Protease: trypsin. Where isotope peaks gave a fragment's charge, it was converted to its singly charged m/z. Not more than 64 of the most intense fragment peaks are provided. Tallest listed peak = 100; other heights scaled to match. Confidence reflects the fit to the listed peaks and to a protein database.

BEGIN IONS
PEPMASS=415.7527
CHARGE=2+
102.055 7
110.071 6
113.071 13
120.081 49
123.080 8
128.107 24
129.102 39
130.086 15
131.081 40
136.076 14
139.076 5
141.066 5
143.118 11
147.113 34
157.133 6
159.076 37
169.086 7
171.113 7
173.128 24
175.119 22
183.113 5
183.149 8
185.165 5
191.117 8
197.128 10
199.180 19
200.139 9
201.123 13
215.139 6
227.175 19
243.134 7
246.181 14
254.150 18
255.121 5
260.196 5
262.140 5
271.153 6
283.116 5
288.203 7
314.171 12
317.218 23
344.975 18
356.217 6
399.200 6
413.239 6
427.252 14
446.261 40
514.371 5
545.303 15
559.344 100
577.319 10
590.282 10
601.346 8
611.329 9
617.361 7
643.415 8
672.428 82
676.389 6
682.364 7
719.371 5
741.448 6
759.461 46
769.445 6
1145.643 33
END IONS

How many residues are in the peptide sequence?
The peptide has 8 residues.

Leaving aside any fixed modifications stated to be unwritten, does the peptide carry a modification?
No, nothing to report.

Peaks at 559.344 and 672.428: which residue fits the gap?
For a gap of 113.084, the match is leucine or isoleucine (L/I), with residue mass 113.084.

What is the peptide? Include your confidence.
ASLLEAVK (prob. 99%)

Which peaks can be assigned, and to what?
559.34 [y5], 672.43 [y6], 759.46 [y7], 446.26 [y4], 131.08 [a2], 129.10 [y1-H2O], 159.08 [b2], 147.11 [y1], 173.13 [internal SL-CO], 317.22 [y3], 199.18 [internal LL-CO], 227.18 [internal LL], 254.15 [b3-H2O], 130.09 [y1-NH3], 427.25 [internal LLEA], 246.18 [y2], 201.12 [internal SL], 314.17 [internal LEA], 143.12 [internal AV-CO], 102.06 [Imm-E], 171.11 [internal AV], 243.13 [internal LE], 741.45 [y7-H2O], 215.14 [internal LE-CO], 413.24 [internal LEAV], 356.22 [internal LLE], 183.11 [internal SL-H2O], 141.07 [b2-H2O]

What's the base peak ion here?
Ion: y5. m/z: 559.344. Corresponds to the last 5 residues (LEAVK), charge 1+.

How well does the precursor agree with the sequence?
Expected m/z 415.7527; deviation -0.1 ppm.

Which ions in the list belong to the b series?
b2.